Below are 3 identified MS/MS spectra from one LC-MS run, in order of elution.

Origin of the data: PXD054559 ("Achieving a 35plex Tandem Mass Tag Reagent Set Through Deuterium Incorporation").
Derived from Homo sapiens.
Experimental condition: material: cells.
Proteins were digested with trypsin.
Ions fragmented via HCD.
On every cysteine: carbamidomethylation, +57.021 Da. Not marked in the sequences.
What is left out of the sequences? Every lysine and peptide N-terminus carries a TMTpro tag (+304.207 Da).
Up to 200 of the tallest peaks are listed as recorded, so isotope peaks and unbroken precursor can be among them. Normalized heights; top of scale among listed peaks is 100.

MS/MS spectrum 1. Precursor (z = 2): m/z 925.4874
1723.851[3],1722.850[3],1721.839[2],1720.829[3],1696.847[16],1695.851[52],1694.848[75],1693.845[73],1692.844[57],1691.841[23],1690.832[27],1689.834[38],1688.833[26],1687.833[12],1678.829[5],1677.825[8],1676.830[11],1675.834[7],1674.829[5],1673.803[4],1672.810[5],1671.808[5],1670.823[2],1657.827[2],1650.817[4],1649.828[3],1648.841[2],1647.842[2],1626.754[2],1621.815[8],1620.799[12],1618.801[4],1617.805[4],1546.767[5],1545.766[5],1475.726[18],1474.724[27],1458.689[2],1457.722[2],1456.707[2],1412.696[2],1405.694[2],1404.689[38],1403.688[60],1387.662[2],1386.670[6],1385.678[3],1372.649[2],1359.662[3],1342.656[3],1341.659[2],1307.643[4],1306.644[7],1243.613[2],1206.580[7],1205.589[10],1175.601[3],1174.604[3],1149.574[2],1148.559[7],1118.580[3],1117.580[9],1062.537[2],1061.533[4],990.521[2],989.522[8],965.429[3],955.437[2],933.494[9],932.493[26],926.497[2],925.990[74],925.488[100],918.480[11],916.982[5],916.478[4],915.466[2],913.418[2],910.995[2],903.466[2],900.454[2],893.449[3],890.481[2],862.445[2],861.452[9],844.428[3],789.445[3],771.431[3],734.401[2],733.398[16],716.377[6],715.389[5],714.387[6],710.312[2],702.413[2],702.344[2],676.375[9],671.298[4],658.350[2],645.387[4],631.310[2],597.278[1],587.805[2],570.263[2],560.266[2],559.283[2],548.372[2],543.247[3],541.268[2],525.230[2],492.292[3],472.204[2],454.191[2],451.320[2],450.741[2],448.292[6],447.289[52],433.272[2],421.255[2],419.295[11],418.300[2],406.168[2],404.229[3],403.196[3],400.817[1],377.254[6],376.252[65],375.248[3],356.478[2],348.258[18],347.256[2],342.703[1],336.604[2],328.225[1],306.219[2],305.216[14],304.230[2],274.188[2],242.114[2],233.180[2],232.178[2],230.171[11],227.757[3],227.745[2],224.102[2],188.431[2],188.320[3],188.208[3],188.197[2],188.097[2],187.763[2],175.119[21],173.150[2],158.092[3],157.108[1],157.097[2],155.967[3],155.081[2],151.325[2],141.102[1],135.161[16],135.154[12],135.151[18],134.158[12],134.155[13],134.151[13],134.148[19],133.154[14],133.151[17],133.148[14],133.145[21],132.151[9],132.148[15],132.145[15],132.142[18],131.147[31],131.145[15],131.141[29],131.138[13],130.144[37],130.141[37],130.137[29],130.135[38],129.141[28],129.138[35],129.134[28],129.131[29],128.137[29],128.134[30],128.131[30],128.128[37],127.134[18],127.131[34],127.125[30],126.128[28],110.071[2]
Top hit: AAPTGSEAQGPSAFVR, almost certain
Protein's organism: Homo sapiens | Precursor neutral mass: 1848.960 Da
Peaks accounted for: 126.128 = reporter ion | 127.125 = reporter ion | 127.131 = reporter ion | 127.134 = reporter ion | 128.128 = reporter ion | 128.131 = reporter ion | 128.134 = reporter ion | 128.137 = reporter ion | 129.131 = reporter ion | 129.134 = reporter ion | 129.138 = reporter ion | 129.141 = reporter ion | 130.135 = reporter ion | 130.137 = reporter ion | 130.141 = reporter ion | 130.144 = reporter ion | 131.138 = reporter ion | 131.141 = reporter ion | 131.145 = reporter ion | 131.147 = reporter ion | 132.142 = reporter ion | 132.145 = reporter ion | 132.148 = reporter ion | 132.151 = reporter ion | 133.145 = reporter ion | 133.148 = reporter ion | 133.151 = reporter ion | 133.154 = reporter ion | 134.148 = reporter ion | 134.151 = reporter ion | 134.155 = reporter ion | 134.158 = reporter ion | 135.151 = reporter ion | 135.154 = reporter ion | 135.161 = reporter ion | 155.081 = internal GP | 157.108 = y1-H2O | 158.092 = y1-NH3 | 175.119 = y1 | 224.102 = internal GPS-H2O | 242.114 = internal GPS | 274.188 = y2 | 305.216 = tag ion | 306.219 = tag ion+i | 348.258 = a1 | 376.252 = b1 | 377.254 = b1+i | 403.196 = internal PSAF | 404.229 = y3-NH3 | 419.295 = a2 | 421.255 = y3 | 447.289 = b2 | 448.292 = b2+i | 472.204 = internal PTGSE | 492.292 = y4 | 645.387 = b4 | 676.375 = y6 | 702.344 = y14²⁺ | 702.413 = b5 | 716.377 = y7-NH3 | 733.398 = y7 | 734.401 = y7+i | 771.431 = b6-H2O | 789.445 = b6 | 844.428 = y8-NH3 | 861.452 = y8 | 915.466 = y9-NH3 | 916.478 = prec-H2O²⁺ | 916.982 = prec-H2O²⁺+i | 918.480 = b7 | 925.488 = prec²⁺ | 925.990 = prec²⁺+i | 926.497 = prec²⁺+2i | 932.493 = y9 | 933.494 = y9+i | 989.522 = b8 | 990.521 = b8+i | 1061.533 = y10 | 1062.537 = y10+i | 1117.580 = b9 | 1118.580 = b9+i | 1148.559 = y11 | 1174.604 = b10 | 1175.601 = b10+i | 1205.589 = y12 | 1306.644 = y13 | 1307.643 = y13+i | 1341.659 = b12-NH3 | 1342.656 = b12-NH3+i | 1385.678 = y14-H2O | 1386.670 = y14-NH3 | 1387.662 = y14-NH3+i | 1403.688 = y14 | 1404.689 = y14+i | 1405.694 = y14+2i | 1412.696 = b13-NH3 | 1456.707 = y15-H2O | 1457.722 = y15-NH3 | 1474.724 = y15 | 1475.726 = y15+i | 1657.827 = b15-H2O | 1675.834 = b15 | 1676.830 = b15+i | 1677.825 = b15+2i | 1678.829 = b15+3i

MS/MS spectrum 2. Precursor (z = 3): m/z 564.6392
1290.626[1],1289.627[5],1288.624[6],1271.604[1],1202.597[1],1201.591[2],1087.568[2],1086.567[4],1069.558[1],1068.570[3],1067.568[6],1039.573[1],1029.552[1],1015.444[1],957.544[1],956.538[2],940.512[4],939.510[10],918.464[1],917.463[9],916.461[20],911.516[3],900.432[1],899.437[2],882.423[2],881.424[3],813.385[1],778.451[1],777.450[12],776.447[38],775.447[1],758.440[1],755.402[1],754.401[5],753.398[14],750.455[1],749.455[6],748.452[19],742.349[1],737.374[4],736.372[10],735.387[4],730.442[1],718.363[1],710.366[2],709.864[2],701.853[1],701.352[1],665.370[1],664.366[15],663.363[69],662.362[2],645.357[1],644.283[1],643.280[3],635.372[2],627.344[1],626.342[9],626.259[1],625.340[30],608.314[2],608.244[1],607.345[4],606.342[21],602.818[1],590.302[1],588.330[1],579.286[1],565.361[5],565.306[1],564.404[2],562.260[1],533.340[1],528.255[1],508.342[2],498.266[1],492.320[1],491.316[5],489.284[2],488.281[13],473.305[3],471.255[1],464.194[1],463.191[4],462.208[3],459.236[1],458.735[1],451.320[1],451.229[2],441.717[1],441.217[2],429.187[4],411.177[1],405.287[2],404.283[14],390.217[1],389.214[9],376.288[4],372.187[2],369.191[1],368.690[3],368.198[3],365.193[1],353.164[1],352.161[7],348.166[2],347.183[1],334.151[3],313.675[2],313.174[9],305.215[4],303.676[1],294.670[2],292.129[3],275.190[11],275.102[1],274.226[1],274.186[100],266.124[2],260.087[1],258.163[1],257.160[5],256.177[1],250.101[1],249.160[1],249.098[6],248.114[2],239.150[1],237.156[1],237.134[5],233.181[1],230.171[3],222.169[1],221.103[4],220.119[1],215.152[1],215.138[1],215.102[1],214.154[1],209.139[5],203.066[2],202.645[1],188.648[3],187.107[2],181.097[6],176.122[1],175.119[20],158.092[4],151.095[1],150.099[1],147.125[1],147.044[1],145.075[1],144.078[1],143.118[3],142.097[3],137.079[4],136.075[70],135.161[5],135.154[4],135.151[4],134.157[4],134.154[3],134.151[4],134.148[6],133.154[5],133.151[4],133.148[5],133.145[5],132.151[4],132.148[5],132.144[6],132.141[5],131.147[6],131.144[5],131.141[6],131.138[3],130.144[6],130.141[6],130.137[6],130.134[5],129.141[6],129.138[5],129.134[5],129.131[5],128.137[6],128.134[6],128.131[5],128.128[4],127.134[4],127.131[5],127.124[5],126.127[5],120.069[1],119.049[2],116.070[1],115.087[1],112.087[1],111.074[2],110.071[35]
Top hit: VSDGIYQHVDVR, almost certain
Protein's organism: Homo sapiens | Precursor neutral mass: 1690.896 Da
Peaks accounted for: 110.071 = imm(H) | 111.074 = imm(H)+i | 112.087 = imm(R-NH3) | 126.127 = reporter ion | 127.124 = reporter ion | 127.131 = reporter ion | 127.134 = reporter ion | 128.128 = reporter ion | 128.131 = reporter ion | 128.134 = reporter ion | 128.137 = reporter ion | 129.131 = reporter ion | 129.134 = reporter ion | 129.138 = reporter ion | 129.141 = reporter ion | 130.134 = reporter ion | 130.137 = reporter ion | 130.141 = reporter ion | 130.144 = reporter ion | 131.138 = reporter ion | 131.141 = reporter ion | 131.144 = reporter ion | 131.147 = reporter ion | 132.141 = reporter ion | 132.144 = reporter ion | 132.148 = reporter ion | 132.151 = reporter ion | 133.145 = reporter ion | 133.148 = reporter ion | 133.151 = reporter ion | 133.154 = reporter ion | 134.148 = reporter ion | 134.151 = reporter ion | 134.154 = reporter ion | 134.157 = reporter ion | 135.151 = reporter ion | 135.154 = reporter ion | 135.161 = reporter ion | 136.075 = imm(Y) | 137.079 = imm(Y)+i | 158.092 = y1-NH3 | 175.119 = y1 | 176.122 = y1+i | 187.107 = internal VD-CO | 203.066 = internal SD | 209.139 = internal HV-CO | 215.102 = internal VD | 237.134 = internal HV | 256.177 = y2-H2O | 257.160 = y2-NH3 | 258.163 = y2-NH3+i | 260.087 = internal SDG | 266.124 = internal QH | 274.186 = y2 | 275.190 = y2+i | 292.129 = internal YQ | 305.215 = tag ion | 313.174 = y5²⁺ | 313.675 = y5²⁺+i | 352.161 = internal HVD | 353.164 = internal HVD+i | 365.193 = internal QHV | 368.198 = y6-H2O²⁺ | 368.690 = y6-NH3²⁺ | 369.191 = y6-NH3²⁺+i | 372.187 = y3-NH3 | 376.288 = a1 | 389.214 = y3 | 390.217 = y3+i | 404.283 = b1 | 405.287 = b1+i | 429.187 = internal YQH | 451.229 = internal HVDV | 458.735 = y7²⁺ | 459.236 = y7²⁺+i | 471.255 = y4-NH3 | 473.305 = b2-H2O | 488.281 = y4 | 489.284 = y4+i | 491.316 = b2 | 492.320 = b2+i | 528.255 = internal YQHV | 588.330 = b3-H2O | 602.818 = b8²⁺ | 606.342 = b3 | 607.345 = b3+i | 608.314 = y5-NH3 | 625.340 = y5 | 626.342 = y5+i | 627.344 = y5+2i | 635.372 = a4 | 645.357 = b4-H2O | 663.363 = b4 | 664.366 = b4+i | 665.370 = b4+2i | 701.352 = b10-NH3²⁺ | 701.853 = b10-NH3²⁺+i | 709.864 = b10²⁺ | 710.366 = b10²⁺+i | 735.387 = y6-H2O | 736.372 = y6-NH3 | 737.374 = y6-NH3+i | 748.452 = a5 | 749.455 = a5+i | 750.455 = a5+2i | 753.398 = y6 | 754.401 = y6+i | 755.402 = y6+2i | 758.440 = b5-H2O | 776.447 = b5 | 777.450 = b5+i | 778.451 = b5+2i | 899.437 = y7-NH3 | 911.516 = a6 | 916.461 = y7 | 917.463 = y7+i | 918.464 = y7+2i | 939.510 = b6 | 940.512 = b6+i | 1029.552 = y8 | 1039.573 = a7 | 1067.568 = b7 | 1068.570 = b7+i | 1086.567 = y9 | 1087.568 = y9+i | 1201.591 = y10 | 1202.597 = y10+i | 1271.604 = y11-NH3 | 1288.624 = y11 | 1289.627 = y11+i | 1290.626 = y11+2i

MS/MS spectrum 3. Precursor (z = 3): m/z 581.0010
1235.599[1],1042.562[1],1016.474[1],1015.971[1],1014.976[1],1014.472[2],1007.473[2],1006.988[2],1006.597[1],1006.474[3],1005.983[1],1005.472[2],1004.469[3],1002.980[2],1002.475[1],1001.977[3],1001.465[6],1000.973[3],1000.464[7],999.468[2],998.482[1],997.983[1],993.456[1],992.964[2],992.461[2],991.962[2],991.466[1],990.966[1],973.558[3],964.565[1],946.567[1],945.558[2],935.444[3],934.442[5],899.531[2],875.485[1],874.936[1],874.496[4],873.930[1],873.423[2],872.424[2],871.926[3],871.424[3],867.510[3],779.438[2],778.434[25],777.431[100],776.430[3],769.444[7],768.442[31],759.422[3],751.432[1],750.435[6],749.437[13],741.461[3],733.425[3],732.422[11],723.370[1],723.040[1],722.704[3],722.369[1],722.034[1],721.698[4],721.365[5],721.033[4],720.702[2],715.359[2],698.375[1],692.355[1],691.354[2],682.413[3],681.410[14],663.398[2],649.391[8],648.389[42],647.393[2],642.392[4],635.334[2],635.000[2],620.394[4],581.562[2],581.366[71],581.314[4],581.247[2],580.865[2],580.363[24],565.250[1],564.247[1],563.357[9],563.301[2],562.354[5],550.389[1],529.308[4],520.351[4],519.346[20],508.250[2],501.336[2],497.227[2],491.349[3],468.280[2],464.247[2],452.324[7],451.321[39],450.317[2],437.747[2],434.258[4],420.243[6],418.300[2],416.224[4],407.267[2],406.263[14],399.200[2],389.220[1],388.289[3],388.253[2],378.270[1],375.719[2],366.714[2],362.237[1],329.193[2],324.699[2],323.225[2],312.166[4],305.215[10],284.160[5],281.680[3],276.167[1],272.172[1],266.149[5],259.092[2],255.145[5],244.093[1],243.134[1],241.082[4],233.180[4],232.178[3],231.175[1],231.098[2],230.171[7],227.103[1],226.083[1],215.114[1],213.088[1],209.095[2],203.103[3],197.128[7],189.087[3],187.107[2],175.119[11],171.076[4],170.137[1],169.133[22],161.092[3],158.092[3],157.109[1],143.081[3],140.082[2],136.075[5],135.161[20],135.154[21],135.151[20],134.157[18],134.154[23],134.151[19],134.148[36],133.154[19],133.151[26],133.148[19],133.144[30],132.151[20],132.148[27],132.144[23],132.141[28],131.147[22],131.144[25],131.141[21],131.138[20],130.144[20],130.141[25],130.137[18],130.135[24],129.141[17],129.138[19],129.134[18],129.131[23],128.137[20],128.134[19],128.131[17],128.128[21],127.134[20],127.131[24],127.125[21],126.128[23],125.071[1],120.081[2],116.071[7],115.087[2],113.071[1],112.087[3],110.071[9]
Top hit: TLEEPVSTEK, almost certain
Protein's organism: Homo sapiens | Precursor neutral mass: 1739.981 Da
Peaks accounted for: 126.128 = reporter ion | 127.125 = reporter ion | 127.131 = reporter ion | 127.134 = reporter ion | 128.128 = reporter ion | 128.131 = reporter ion | 128.134 = reporter ion | 128.137 = reporter ion | 129.131 = reporter ion | 129.134 = reporter ion | 129.138 = reporter ion | 129.141 = reporter ion | 130.135 = reporter ion | 130.137 = reporter ion | 130.141 = reporter ion | 130.144 = reporter ion | 131.138 = reporter ion | 131.141 = reporter ion | 131.144 = reporter ion | 131.147 = reporter ion | 132.141 = reporter ion | 132.144 = reporter ion | 132.148 = reporter ion | 132.151 = reporter ion | 133.144 = reporter ion | 133.148 = reporter ion | 133.151 = reporter ion | 133.154 = reporter ion | 134.148 = reporter ion | 134.151 = reporter ion | 134.154 = reporter ion | 134.157 = reporter ion | 135.151 = reporter ion | 135.154 = reporter ion | 135.161 = reporter ion | 161.092 = internal ST-CO | 169.133 = internal PV-CO | 170.137 = internal PV-CO+i | 171.076 = internal ST-H2O | 187.107 = internal VS | 189.087 = internal ST | 197.128 = internal PV | 203.103 = internal TE-CO | 213.088 = internal TE-H2O | 227.103 = internal EP | 231.098 = internal TE | 241.082 = internal EE-H2O | 243.134 = internal LE | 259.092 = internal EE | 266.149 = internal PVS-H2O | 281.680 = y2-H2O²⁺ | 284.160 = internal PVS | 305.215 = tag ion | 375.719 = y4-H2O²⁺ | 378.270 = a1 | 406.263 = b1 | 407.267 = b1+i | 434.258 = y5²⁺ | 451.321 = y1 | 452.324 = y1+i | 491.349 = a2 | 501.336 = b2-H2O | 519.346 = b2 | 520.351 = b2+i | 562.354 = y2-H2O | 620.394 = a3 | 648.389 = b3 | 649.391 = b3+i | 663.398 = y3-H2O | 681.410 = y3 | 682.413 = y3+i | 749.437 = a4 | 750.435 = y4-H2O | 751.432 = y4-H2O+i | 759.422 = b4-H2O | 768.442 = y4 | 769.444 = y4+i | 777.431 = b4 | 778.434 = b4+i | 779.438 = b4+2i | 867.510 = y5 | 945.558 = a6 | 946.567 = a6+i | 964.565 = y6 | 973.558 = b6